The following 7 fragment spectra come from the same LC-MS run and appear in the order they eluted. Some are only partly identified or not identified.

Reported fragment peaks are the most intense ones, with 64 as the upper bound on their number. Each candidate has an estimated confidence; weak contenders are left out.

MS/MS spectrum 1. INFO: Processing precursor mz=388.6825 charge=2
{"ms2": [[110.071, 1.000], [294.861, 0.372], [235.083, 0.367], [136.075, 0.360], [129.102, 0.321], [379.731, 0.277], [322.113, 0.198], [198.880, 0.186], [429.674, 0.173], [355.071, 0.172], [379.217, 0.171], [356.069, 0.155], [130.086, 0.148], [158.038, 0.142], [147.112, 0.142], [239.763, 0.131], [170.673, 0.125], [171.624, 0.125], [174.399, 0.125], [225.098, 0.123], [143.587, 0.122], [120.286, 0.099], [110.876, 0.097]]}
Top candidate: unidentified

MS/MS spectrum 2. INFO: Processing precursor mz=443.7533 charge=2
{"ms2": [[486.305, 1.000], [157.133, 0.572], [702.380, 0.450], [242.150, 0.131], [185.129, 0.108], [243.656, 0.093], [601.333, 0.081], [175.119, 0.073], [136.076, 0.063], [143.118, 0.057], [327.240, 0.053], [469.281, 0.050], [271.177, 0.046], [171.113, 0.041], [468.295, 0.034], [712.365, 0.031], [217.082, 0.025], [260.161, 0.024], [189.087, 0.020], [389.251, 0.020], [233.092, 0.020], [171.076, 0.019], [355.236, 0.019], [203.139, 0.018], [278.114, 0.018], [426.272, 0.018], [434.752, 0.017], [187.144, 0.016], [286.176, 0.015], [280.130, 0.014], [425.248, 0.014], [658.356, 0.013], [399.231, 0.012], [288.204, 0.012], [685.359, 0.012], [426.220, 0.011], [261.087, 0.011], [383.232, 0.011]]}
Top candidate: AITDNPKK, probability 0.45
Peak assignments: [(486.31, "y4"), (243.66, "y4 2+"), (601.33, "y5"), (702.38, "y6"), (185.13, "b2"), (286.18, "b3"), (355.24, "y3-NH3"), (468.30, "y4-H2O"), (469.28, "y4-NH3"), (685.36, "y6-NH3"), (399.23, "y7-H2O 2+"), (157.13, "a2"), (434.75, "parent-H2O 2+"), (189.09, "internal TD-CO"), (217.08, "internal TD")]

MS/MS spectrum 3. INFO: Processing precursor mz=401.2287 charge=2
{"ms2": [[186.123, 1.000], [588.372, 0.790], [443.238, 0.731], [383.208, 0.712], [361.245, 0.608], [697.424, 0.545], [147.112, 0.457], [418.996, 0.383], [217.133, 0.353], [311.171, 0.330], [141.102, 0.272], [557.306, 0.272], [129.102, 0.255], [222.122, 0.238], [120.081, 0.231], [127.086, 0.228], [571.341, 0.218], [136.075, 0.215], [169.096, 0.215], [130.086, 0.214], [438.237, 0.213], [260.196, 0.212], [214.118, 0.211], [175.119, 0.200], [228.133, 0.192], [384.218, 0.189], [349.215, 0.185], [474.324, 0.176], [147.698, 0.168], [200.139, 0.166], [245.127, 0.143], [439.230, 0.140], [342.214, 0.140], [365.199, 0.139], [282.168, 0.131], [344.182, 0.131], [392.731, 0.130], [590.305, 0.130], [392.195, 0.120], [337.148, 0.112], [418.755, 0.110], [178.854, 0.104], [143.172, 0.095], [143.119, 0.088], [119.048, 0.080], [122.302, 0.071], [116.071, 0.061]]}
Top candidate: no peptide assigned

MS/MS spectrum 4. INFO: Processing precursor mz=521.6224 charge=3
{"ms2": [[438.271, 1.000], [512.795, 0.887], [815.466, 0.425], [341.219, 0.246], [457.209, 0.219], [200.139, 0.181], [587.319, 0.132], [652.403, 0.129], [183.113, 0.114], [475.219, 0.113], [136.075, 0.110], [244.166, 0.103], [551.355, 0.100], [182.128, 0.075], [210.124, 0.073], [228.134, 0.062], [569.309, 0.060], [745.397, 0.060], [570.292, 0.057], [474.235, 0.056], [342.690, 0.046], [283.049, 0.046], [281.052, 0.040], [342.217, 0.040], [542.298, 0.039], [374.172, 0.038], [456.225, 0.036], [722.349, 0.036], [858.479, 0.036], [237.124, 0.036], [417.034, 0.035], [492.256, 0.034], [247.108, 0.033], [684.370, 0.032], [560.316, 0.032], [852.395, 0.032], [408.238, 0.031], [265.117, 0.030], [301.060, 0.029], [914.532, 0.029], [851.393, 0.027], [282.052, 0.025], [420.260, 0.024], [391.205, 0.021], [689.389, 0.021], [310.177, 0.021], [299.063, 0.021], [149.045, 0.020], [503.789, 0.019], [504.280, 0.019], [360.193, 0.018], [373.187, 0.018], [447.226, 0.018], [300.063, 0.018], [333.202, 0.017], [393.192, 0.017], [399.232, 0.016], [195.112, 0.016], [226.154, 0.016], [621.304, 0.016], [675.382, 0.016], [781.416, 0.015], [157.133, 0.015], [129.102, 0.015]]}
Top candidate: KVYVGQAQDGISAVK, probability 0.40
Peak assignments: [(689.39, "y7"), (675.38, "b6"), (129.10, "y1-H2O"), (136.08, "immonium Y")]
Apparently also in the isolation window: KKENPLETEVMSR, charge 3, m/z 520.94; its peaks: y3 393.19, y5 621.30, y6 722.35, y7 851.39

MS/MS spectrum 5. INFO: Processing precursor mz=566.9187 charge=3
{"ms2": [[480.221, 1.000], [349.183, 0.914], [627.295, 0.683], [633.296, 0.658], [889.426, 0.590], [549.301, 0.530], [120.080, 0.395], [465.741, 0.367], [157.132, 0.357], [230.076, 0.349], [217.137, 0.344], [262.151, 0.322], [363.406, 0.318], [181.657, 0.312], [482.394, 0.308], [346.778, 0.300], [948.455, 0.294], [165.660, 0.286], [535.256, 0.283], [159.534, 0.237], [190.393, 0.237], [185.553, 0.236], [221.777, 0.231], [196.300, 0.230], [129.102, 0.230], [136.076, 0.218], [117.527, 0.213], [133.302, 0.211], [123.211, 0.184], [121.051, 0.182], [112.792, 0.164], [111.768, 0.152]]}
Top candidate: NDEKEINDNFMSSR, probability 0.85
Peak assignments: [(262.15, "y2"), (349.18, "y3"), (480.22, "y4"), (627.30, "y5"), (230.08, "b2"), (120.08, "immonium F")]

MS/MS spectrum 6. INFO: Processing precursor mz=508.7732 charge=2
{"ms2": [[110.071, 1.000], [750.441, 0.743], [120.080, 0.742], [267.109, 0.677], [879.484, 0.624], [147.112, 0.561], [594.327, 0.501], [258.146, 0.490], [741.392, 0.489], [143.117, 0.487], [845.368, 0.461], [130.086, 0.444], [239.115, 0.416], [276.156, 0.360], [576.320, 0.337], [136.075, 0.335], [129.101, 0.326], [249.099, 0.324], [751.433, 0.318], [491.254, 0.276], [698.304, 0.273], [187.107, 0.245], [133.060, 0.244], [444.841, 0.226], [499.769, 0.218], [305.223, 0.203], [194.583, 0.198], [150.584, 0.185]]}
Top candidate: HELTLFEK, probability 0.90
Peak assignments: [(147.11, "y1"), (276.16, "y2"), (750.44, "y6"), (879.48, "y7"), (267.11, "b2"), (594.33, "b5"), (741.39, "b6"), (129.10, "y1-H2O"), (130.09, "y1-NH3"), (258.15, "y2-H2O"), (249.10, "b2-H2O"), (576.32, "b5-H2O"), (239.12, "a2"), (499.77, "parent-H2O 2+"), (491.25, "internal TLFE"), (110.07, "immonium H"), (120.08, "immonium F")]

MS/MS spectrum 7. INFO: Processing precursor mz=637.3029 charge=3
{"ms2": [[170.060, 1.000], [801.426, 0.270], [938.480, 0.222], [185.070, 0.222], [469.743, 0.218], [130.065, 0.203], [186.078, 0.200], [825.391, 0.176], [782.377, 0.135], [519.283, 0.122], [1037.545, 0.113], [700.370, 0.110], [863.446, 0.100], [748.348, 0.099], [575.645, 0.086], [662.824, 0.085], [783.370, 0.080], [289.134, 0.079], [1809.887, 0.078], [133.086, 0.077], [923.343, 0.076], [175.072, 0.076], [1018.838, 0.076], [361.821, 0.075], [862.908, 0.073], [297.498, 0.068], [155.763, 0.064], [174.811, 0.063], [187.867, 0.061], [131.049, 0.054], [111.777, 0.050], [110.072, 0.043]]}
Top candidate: no reliable match

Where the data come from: The sample was sourced from Arabidopsis thaliana. The study asks whether the stress granule protein TSN acts as a scaffold for stress granule composition in Arabidopsis. GFP-RBP47 protein complexes were immunoprecipitated from leaves of wild-type and tsn1 tsn2 double knockout plants under normal (23°C) or heat stress (39°C, 60 min) conditions. Free-GFP plants were the control, with two biological replicates. Leaf extracts immunoprecipitated with anti-GFP magnetic beads (µMACS), on-bead trypsin digestion, stage-tip desalting; nanoLC C18 (Waters BEH, 25 cm) on Orbitrap Eclipse, DDA HCD, label-free iBAQ quantification in MaxQuant. Recorded for this sample: material: leaf; extract: anti-GFP immunoprecipitate, on-bead tryptic digest. Proteins were cut into peptides with trypsin.